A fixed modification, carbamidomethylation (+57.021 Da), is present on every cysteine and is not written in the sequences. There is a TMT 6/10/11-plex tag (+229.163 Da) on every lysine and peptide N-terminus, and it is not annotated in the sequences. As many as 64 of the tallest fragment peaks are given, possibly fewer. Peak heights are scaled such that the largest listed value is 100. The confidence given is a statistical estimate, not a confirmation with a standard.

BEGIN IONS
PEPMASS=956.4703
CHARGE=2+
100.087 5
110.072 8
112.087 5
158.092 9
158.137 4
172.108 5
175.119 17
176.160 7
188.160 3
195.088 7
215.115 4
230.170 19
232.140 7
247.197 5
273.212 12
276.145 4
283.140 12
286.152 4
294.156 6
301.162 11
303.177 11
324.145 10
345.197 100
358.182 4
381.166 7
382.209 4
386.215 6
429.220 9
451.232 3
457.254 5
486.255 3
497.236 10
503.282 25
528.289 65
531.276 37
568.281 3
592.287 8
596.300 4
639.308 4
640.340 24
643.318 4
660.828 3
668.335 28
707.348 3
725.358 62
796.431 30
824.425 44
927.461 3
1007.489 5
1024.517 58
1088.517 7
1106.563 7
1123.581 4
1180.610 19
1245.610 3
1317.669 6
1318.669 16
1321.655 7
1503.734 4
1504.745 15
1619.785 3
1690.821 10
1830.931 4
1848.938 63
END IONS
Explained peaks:
y1 +R	175.12
y2 +G	232.14
y3 +A	303.18
y6 +AAM[+15.9949]	592.29
y11	1088.52
b1 +D	345.20
b2 +W	531.28
b3 +H	668.34
b4 +G	725.36
b5 +V	824.43
b8 +PGQ	1106.56
b10(2+) +VD	660.83
y1-NH3	158.09
y2-NH3	215.12
y3-NH3	286.15
y4-CH4SO	386.22
y5-CH4SO	457.25
y6-CH4SO	528.29
y7-CH4SO	643.32
y10-CH4SO	927.46
y11-CH4SO	1024.52
y12-CH4SO	1123.58
y13-CH4SO	1180.61
y14-CH4SO	1317.67
b4-H2O	707.35
a2	503.28
a3	640.34
a5	796.43
internal-HG	195.09
internal-PGQ	283.14
internal-HGV	294.16
internal-WH	324.15
internal-WHG	381.17
internal-VPGQ	382.21
internal-PGQVD	497.24
H immonium	110.07
R-NH3 immonium	112.09
intact tag	230.17
Candidate: DWHGVPGQVDAAM[+15.9949]AGR
Estimated probability: 0.99
PTMs: oxidation on M13
Calculated monoisotopic mass: 1910.9260 Da
Explained intensity: 76%
Backbone bonds with an ion: 10 of 15
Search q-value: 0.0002
Source protein: Vitronectin (VTN, P04004)
Protein's organism: Homo sapiens
Observed mass: 1910.926 Da
Stretches of unproven order: P6-Q8, V9-D10, A11-M13

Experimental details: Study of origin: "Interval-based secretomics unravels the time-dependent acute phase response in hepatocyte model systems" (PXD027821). Sample organism: Homo sapiens. The sample: material: secretome (cell culture supernatant). Protease used: trypsin. The mass spectrometer used for acquisition was Q Exactive.